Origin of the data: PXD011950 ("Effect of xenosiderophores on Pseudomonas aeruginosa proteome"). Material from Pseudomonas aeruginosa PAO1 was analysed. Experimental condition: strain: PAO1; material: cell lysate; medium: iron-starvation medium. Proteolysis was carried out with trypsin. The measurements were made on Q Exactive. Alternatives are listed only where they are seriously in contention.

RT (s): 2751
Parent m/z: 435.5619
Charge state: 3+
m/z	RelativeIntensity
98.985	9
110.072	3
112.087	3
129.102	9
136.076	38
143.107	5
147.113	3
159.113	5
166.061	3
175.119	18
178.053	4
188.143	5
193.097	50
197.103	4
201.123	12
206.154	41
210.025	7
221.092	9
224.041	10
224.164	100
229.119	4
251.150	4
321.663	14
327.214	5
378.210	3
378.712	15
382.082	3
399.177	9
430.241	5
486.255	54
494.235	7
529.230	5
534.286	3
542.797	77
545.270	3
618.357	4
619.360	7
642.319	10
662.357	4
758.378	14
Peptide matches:
1. GYLGRPGQTAER - 90%
Monoisotopic mass: 1303.6633 Da
Error: +0.4 ppm
Backbone bonds with an ion: 4 of 11
Protein's organism: Pseudomonas aeruginosa
Measured neutral mass: 1303.664 Da
Order not fixed by the main ion series: G1-Y2, G4-R5, P6-E11
Labelled peaks: 112.087 = Imm-R-NH3, 136.076 = Imm-Y, 175.119 = y1, 193.097 = a2, 221.092 = b2, 327.214 = int(LGR), 486.255 = y9^2, 534.286 = y10-NH3^2, 542.797 = y10^2, 758.378 = y7